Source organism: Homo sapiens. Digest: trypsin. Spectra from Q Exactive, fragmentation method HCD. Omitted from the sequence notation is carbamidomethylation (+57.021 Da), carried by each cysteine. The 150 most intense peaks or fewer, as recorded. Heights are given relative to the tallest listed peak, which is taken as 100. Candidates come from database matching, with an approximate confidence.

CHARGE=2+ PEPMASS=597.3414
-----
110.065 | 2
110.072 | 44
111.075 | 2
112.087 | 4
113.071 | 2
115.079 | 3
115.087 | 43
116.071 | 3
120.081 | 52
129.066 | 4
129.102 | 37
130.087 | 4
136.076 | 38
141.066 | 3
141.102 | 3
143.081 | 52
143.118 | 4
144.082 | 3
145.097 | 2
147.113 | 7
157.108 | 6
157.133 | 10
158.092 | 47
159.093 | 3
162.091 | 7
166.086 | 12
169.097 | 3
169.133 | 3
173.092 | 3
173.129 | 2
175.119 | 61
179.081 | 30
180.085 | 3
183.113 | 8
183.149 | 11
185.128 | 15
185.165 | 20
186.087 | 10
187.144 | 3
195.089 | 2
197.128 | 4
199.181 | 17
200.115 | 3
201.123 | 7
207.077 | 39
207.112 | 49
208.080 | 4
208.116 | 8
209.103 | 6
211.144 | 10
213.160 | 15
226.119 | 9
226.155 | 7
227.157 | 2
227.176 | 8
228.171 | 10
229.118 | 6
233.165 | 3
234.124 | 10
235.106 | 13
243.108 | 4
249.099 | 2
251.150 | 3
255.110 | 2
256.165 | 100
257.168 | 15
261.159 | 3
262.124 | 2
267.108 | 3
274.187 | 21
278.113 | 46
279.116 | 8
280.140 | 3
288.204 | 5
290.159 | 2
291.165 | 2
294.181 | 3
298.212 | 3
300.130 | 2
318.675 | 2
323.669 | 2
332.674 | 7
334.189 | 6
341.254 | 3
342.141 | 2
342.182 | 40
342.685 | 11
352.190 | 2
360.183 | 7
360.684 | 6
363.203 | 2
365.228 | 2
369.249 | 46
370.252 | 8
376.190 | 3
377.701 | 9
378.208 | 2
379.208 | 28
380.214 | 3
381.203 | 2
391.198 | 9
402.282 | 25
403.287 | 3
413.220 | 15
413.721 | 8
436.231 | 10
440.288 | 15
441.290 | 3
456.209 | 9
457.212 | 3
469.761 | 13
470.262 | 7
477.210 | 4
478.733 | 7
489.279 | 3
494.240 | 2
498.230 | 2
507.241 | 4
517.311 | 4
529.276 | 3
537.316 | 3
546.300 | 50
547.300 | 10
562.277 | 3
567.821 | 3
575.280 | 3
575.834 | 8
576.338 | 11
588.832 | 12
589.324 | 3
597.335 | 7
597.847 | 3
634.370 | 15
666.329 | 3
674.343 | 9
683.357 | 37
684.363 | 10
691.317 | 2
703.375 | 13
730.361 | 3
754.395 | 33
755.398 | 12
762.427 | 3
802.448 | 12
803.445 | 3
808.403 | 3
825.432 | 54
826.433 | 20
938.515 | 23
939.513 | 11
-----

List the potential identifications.
1. (+43.01)-VLIAAHGNSLR (probable)

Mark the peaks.
b2 256.17; y1 175.12; y8 825.43; b1 143.08; y5 546.30; y1-NH3 158.09; b3 369.25; immonium H 110.07; a1 115.09; y6++ 342.18; y6 683.36; y7 754.40; y9 938.52; y8 isotope 826.43; LI-CO internal 199.18; b4 440.29; IA internal 185.13; y8++ 413.22; b2 isotope 257.17; y9++ 469.76; y7 isotope 755.40; p-NH3++ 588.83; y9 isotope 939.51; y6++ isotope 342.69; IA-CO internal 157.13; a2 228.17; y5 isotope 547.30; y6 isotope 684.36; y7++ 377.70; b3 isotope 370.25; LI internal 227.18; SL-H2O internal 183.11; y8++ isotope 413.72; y9++ isotope 470.26; SL internal 201.12; AH internal 209.10; y1-H2O 157.11; y2 288.20; immonium R-NH3 112.09; LIA internal 298.21; y4 489.28; AAH internal 280.14; y5-NH3 529.28; y6-NH3 666.33; a3 341.25; b4 isotope 441.29; y8-NH3 808.40; immonium H isotope 111.08; HG internal 195.09; SL-CO internal 173.13

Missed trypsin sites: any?
No.

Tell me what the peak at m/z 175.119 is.
Identity of m/z 175.119: y1 - the last residue (R), charge 1+.

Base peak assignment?
The peak at m/z 256.165 is b2: the first 2 residues (VL), charge 1+.